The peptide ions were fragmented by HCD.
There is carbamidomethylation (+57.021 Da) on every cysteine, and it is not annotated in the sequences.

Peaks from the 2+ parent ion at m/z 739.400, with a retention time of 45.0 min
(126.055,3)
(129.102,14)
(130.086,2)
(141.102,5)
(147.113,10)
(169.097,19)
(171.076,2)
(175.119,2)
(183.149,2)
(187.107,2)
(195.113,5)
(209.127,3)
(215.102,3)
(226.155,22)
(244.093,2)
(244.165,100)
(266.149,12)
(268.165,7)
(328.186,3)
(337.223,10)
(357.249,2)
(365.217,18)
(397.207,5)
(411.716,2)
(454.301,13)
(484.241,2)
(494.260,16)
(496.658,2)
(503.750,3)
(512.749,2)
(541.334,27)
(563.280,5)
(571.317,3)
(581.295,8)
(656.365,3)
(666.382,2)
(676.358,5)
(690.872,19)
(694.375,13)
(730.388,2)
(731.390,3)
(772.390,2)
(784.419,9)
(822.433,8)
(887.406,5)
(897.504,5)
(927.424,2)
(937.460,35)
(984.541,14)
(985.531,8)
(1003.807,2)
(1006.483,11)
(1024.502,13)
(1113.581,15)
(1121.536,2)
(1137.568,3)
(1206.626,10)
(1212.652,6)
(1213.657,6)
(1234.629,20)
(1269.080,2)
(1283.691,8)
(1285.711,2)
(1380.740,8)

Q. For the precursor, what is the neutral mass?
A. Neutral mass: 1476.785 Da; formula: (m/z − 1.00728) × 2.

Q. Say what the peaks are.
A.
129.102: y1-H2O
130.086: y1-NH3
141.102: internal-PA-CO
147.113: y1
169.097: internal-PA
195.113: b2
226.155: y2-H2O
244.093: internal-QD
244.165: y2
266.149: b3
268.165: internal-PAV
337.223: a4
357.249: y3
365.217: b4
397.207: internal-PAVE
454.301: y4
484.241: internal-PAVES
494.260: b5
541.334: y5
563.280: b6-H2O
581.295: b6
656.365: y6
666.382: a7
676.358: b7-H2O
690.872: y13++
694.375: b7
730.388: p-H2O++
784.419: y7
822.433: b8
897.504: y8
937.460: b9
984.541: y9
1006.483: b10-H2O
1024.502: b10
1113.581: y10
1121.536: b11
1212.652: y11
1213.657: y11 iso1
1234.629: b12
1283.691: y12
1380.740: y13

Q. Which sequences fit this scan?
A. PPAVESIQDSPLPK, 0.99

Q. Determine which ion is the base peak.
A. Identity of m/z 244.165: y2 - the last 2 residues (PK), charge 1+.

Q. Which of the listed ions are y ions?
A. y1, y2, y3, y4, y5, y6, y7, y8, y9, y10, y11, y12 and y13.

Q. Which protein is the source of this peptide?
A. Tubulin-specific chaperone C (TBCC, Q15814), residues 159 to 172.